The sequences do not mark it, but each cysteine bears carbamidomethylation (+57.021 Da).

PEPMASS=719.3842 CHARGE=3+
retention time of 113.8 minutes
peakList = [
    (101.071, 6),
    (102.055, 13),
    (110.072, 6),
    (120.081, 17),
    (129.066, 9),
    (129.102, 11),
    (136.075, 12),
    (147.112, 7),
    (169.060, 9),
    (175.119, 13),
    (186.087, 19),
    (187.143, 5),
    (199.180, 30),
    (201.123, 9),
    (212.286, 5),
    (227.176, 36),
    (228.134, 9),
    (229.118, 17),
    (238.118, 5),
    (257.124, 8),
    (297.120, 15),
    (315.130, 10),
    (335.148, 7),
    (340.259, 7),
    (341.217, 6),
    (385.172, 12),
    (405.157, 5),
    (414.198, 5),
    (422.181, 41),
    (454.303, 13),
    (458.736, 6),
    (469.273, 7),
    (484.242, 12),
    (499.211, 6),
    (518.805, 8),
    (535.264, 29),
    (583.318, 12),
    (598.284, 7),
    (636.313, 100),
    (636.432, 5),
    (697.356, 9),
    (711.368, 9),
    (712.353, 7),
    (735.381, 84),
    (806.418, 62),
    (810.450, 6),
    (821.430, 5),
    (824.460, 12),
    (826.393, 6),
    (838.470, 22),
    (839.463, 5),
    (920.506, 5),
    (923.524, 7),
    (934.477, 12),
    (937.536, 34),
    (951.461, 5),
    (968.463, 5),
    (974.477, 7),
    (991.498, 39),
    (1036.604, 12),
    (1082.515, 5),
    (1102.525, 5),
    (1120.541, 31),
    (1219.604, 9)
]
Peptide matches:
  LLINPSAEVVEGQAVTLSCR (near certain)
Chemical formula: C92H158N26O31S
Calculated mass: 2155.1307 Da
Mass error: +0.0 ppm
Matched intensity: 78%
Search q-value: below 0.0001
Protein match: Sialoadhesin (Siglec1, Q62230)
Taxon: Mus musculus
Measured neutral mass: 2155.131 Da
Order not shown by the fragments: P5-E8
Annotation: 175.119 (y1), 335.148 (y2), 422.181 (y3), 535.264 (y4), 636.313 (y5), 735.381 (y6), 806.418 (y7), 934.477 (y8), 991.498 (y9), 1120.541 (y10), 1219.604 (y11), 227.176 (b2), 340.259 (b3), 454.303 (b4), 838.470 (b8), 937.536 (b9), 1036.604 (b10), 405.157 (y3-17), 458.736 (y8-18(2+)), 974.477 (y9-17), 1102.525 (y10-18), 920.506 (b9-17), 199.180 (a2), 186.087 (internal GQ), 201.123 (internal VT), 228.134 (internal IN), 229.118 (internal EV), 257.124 (internal GQA), 297.120 (internal EGQ-18), 315.130 (internal EGQ), 341.217 (internal LIN), 385.172 (internal PSAE), 414.198 (internal VEGQ), 484.242 (internal PSAEV), 101.071 (imm(Q)), 102.055 (imm(E))

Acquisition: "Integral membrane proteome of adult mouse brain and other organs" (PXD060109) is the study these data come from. Sample from Mus musculus. Sample conditions: genotype: wild type; material: spleen; extract: integral membrane fraction (carbonate-extracted); time: adult. The digestion used trypsin.